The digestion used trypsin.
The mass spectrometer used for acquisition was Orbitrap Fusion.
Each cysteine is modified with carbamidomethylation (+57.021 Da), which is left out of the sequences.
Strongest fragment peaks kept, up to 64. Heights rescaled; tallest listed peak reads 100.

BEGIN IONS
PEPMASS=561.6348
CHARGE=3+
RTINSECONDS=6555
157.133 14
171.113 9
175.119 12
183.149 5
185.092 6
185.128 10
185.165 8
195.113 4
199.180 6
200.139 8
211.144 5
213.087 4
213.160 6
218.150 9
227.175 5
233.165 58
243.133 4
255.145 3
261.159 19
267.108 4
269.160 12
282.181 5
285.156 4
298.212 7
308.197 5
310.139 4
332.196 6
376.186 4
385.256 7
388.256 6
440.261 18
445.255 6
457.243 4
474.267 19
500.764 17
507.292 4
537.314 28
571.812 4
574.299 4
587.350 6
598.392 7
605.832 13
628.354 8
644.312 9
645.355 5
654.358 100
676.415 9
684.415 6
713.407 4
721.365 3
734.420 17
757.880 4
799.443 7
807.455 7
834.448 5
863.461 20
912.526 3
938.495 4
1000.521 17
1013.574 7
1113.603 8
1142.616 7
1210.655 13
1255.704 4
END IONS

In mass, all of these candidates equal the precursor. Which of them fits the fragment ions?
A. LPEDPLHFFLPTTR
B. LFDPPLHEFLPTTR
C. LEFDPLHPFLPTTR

B, which is LFDPPLHEFLPTTR. Looking at matched b and y ions, we get 5 for A, 13 for B and 5 for C.

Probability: 99%
Peak annotations:
654.358  y11(2+)
233.165  a2
863.461  y7
474.267  y4
261.159  b2
734.420  y6
500.764  y8(2+)
1000.521  y8
605.832  y10(2+)
1210.655  y10
175.119  y1
1113.603  y9
587.350  y5
185.092  internal DP-28
445.255  internal PPLH
183.149  internal PL-28
308.197  internal PPL
211.144  internal PL
645.355  y11-18(2+)
457.243  y4-17
310.139  internal DPP
376.186  b3
574.299  internal PPLHE
195.113  internal PP
267.108  internal HE
213.087  internal DP
721.365  internal PPLHEF